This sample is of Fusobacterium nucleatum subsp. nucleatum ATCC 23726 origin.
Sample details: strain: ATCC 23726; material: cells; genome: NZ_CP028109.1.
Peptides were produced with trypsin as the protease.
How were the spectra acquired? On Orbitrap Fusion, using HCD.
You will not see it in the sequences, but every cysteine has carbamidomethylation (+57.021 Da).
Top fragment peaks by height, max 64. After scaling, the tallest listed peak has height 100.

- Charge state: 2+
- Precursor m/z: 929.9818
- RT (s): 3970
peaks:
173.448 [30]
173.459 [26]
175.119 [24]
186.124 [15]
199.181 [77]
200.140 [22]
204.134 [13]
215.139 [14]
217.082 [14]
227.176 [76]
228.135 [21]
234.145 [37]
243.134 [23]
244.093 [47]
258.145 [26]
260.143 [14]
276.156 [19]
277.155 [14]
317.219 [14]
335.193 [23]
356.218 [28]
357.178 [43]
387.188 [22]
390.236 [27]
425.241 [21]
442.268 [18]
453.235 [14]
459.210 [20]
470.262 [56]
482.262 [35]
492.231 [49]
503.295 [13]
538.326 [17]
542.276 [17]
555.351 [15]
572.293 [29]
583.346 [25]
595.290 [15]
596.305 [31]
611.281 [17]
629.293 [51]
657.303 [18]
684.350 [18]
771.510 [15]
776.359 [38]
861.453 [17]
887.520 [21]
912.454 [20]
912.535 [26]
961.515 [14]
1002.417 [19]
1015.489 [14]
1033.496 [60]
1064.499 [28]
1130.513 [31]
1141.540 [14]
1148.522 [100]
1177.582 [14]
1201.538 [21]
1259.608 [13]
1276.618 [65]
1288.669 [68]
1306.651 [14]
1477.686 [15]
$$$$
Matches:
- LLENIKN(+0.98)GTVFHSEEK [99%]
Modifications: deamidation on N7 | Calculated mass: 1857.9472 Da | Precursor error: +1.0 ppm | Bond coverage: 10 of 15 | Protein's organism: Fusobacterium nucleatum
Assignments: 199.181: a2, 200.140: internal NI-CO, 215.139: internal LE-CO, 217.082: internal SE, 227.176: b2, 228.135: internal NI, 243.134: internal LE, 244.093: internal EN, 258.145: y2-H2O, 276.156: y2, 356.218: b3, 357.178: internal LEN, 387.188: y3-H2O, 442.268: a4, 453.235: b4-NH3, 470.262: b4, 492.231: y4, 555.351: a5, 583.346: b5, 611.281: y5-H2O, 629.293: y5, 776.359: y6, 1015.489: y9-H2O, 1033.496: y9, 1130.513: y10-H2O, 1148.522: y10, 1276.618: y11